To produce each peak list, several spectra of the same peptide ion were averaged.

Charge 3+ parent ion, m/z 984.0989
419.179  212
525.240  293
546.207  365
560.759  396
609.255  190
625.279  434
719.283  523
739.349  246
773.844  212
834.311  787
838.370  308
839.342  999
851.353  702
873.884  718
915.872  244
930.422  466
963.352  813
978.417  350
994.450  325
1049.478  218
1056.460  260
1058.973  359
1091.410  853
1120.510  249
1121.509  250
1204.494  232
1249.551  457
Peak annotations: 419.179 (y3 +EDR); 719.283 (y6 +GDQ); 834.311 (y7 +D); 963.352 (y8 +E); 1091.410 (y9 +Q); 546.207 (y9^2+); 1204.494 (y10 +I); 851.353 (y15^2+); 915.872 (y16^2+ +E); 1056.460 (y19^2+ +PLA); 609.255 (b5); 839.342 (b7 +TE); 1049.478 (b9 +PL); 525.240 (b9^2+); 1120.510 (b10 +A); 560.759 (b10^2+); 1249.551 (b11 +E); 625.279 (b11^2+); 773.844 (b14^2+ +PAE); 838.370 (b15^2+ +E); 873.884 (b16^2+ +A); 930.422 (b17^2+ +I); 994.450 (b18^2+ +Q); 1058.973 (b19^2+ +E); 978.417 (parent-NH3^3+); 1121.509 (b10 13C)
Hits:
* HNEVETEPLAEPAEEAIQEDGDQEDR	99%
Modified residues: none
Matched intensity: 98%

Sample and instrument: In terms of species, the sample is from Zea mays. Fragmentation | CID.